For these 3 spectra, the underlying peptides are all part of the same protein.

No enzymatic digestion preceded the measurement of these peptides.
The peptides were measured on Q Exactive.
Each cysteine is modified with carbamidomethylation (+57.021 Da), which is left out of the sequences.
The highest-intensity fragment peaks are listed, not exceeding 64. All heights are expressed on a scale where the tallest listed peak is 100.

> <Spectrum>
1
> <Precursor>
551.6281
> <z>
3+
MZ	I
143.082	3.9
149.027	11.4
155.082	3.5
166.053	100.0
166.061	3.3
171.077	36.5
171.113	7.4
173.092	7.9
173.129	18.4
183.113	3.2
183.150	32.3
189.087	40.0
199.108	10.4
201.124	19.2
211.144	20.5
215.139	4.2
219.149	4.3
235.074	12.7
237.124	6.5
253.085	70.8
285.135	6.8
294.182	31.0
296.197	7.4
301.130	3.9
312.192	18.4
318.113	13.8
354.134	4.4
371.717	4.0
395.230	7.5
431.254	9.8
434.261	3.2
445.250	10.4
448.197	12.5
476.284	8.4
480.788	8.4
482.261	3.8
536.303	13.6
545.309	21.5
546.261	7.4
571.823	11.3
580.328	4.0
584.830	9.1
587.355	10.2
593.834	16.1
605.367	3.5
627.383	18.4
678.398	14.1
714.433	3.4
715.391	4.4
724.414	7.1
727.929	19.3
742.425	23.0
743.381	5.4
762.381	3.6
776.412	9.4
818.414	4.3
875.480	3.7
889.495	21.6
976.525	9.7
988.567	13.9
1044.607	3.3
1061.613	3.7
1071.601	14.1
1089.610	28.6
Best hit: LSLKYHFVTPLTSM(+15.99)
Match confidence: 0.99
Explained peaks: y1 166.053, y2 253.085, y2-CH4SO 189.087, int. PL-CO 183.150, b5-H2O++ 294.182, b9 1089.610, b6 742.425, b7 889.495, b9++ 545.309, int. PL 211.144, b2 201.124, a2 173.129, int. TPL 312.192, b10++ 593.834, b9-H2O 1071.601, b8 988.567, b9-H2O++ 536.303, y2-H2O 235.074, int. YHF 448.197, b7++ 445.250, int. TP 199.108, b5-H2O 587.355, b10-H2O++ 584.830, b3-H2O 296.197, int. TP-CO 171.113, y5-H2O 546.261, b6-H2O 724.414, int. HF 285.135, y3 354.134, int. LT 215.139, b6++ 371.717, int. YH 301.130, a9 1061.613, b5 605.367, a6 714.433, b2-H2O 183.113

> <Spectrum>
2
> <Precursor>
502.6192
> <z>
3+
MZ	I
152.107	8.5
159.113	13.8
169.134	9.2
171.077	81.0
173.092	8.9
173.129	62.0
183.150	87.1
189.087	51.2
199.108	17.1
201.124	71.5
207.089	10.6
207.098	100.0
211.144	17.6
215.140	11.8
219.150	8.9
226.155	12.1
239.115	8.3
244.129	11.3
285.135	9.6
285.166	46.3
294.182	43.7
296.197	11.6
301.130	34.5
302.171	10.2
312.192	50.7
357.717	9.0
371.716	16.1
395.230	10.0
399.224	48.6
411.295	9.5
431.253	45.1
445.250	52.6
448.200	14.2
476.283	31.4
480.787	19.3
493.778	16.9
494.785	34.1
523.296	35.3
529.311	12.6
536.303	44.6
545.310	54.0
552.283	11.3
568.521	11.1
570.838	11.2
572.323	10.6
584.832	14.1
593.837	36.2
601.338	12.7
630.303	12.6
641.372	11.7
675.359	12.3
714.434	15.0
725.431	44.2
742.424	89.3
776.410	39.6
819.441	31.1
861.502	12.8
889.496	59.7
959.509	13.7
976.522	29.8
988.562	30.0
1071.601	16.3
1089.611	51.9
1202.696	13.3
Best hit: LSLKYHFVTPLTS
Match confidence: 0.99
Explained peaks: y2 207.098, b6 742.424, int. PL-CO 183.150, b2 201.124, a2 173.129, b7 889.496, b9++ 545.310, b7++ 445.250, b9 1089.611, y2-H2O 189.087, int. TPL 312.192, y4-H2O 399.224, b9-H2O++ 536.303, b5-H2O++ 294.182, b10++ 593.837, int. YH 301.130, b8++ 494.785, b8 988.562, int. PL 211.144, int. TP 199.108, b9-H2O 1071.601, b6++ 371.716, a6 714.434, int. YHF 448.200, b10-H2O++ 584.832, a7 861.502, int. LT 215.140, b11-H2O++ 641.372, b3-H2O 296.197, y3-H2O 302.171, int. HF 285.135

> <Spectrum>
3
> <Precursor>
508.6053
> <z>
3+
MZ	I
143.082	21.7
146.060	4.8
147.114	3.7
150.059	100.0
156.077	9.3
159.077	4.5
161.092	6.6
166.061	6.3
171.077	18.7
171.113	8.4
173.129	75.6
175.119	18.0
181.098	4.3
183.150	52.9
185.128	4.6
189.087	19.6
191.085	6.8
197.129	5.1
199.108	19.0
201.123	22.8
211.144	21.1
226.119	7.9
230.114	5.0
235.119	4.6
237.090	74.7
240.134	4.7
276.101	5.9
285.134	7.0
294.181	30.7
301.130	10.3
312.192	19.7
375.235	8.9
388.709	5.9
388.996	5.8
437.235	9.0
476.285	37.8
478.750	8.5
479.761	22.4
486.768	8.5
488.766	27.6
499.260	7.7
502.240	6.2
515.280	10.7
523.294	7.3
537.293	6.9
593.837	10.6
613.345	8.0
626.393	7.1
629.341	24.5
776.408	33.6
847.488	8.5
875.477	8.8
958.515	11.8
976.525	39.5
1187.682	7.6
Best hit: SLKYHFVTPLTSM
Match confidence: 0.99
Explained peaks: y1 150.059, a2 173.129, y2 237.090, int. PL-CO 183.150, b8 976.525, b6 776.408, b8++ 488.766, b5 629.341, b2 201.123, b8-H2O++ 479.761, int. PL 211.144, b3-NH3 312.192, int. TS 189.087, int. TP 199.108, int. TS-H2O 171.077, b8-H2O 958.515, b10++ 593.837, int. YH 301.130, b7 875.477, a7 847.488, int. TP-CO 171.113, int. HF 285.134, b9++ 537.293, int. TS-CO 161.092, b6++ 388.709, int. TP-H2O 181.098

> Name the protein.
Inter-alpha-trypsin inhibitor heavy chain H3 (Itih3, Q61704, Mus musculus).

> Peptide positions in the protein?
LSLKYHFVTPLTS (588-600), LSLKYHFVTPLTSM (588-601), SLKYHFVTPLTSM (589-601).

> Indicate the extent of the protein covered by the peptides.
Sequence coverage: 14/889 residues, 2%.